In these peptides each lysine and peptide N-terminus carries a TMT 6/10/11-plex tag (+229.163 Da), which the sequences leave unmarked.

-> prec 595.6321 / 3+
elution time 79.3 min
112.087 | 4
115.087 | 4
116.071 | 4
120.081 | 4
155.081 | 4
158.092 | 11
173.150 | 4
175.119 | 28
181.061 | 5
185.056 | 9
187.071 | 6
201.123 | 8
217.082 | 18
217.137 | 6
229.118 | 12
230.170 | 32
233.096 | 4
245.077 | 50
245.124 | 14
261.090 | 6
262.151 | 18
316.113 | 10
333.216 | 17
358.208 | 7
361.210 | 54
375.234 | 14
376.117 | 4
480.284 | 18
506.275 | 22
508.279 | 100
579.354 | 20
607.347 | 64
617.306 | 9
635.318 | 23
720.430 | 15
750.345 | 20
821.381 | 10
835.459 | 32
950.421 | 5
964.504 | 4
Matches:
1. MFVLDEADEMLSR [99%]
Monoisotopic mass: 1783.8687 Da
Precursor mass error: +3.2 ppm
Backbone bonds with an ion: 12 of 12
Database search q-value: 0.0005
Marked peaks:
112.087 | 4 imm R-NH3
115.087 | 4 none
116.071 | 4 none
120.081 | 4 imm F
155.081 | 4 none
158.092 | 11 y1-NH3
173.150 | 4 none
175.119 | 28 y1
181.061 | 5 none
185.056 | 9 none
187.071 | 6 int AD
201.123 | 8 int LS
217.082 | 18 int DE-CO
217.137 | 6 none
229.118 | 12 int LD
230.170 | 32 whole tag
233.096 | 4 int EM-CO
245.077 | 50 int DE
245.124 | 14 y2-NH3
261.090 | 6 int EM
262.151 | 18 y2
316.113 | 10 int DEA
333.216 | 17 a1
358.208 | 7 y3-NH3
361.210 | 54 b1
375.234 | 14 y3
376.117 | 4 int DEM
480.284 | 18 a2
506.275 | 22 y4
508.279 | 100 b2
579.354 | 20 a3
607.347 | 64 b3
617.306 | 9 y5-H2O
635.318 | 23 y5
720.430 | 15 b4
750.345 | 20 y6
821.381 | 10 y7
835.459 | 32 b5
950.421 | 5 y8
964.504 | 4 b6

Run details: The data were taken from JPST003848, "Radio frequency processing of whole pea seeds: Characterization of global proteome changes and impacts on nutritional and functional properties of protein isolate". The sample under study is from Lathyrus oleraceus subsp. oleraceus. Experimental condition: material: seed protein isolate. Digestion protease: trypsin. Mass spectrometer Q Exactive, fragmentation HCD.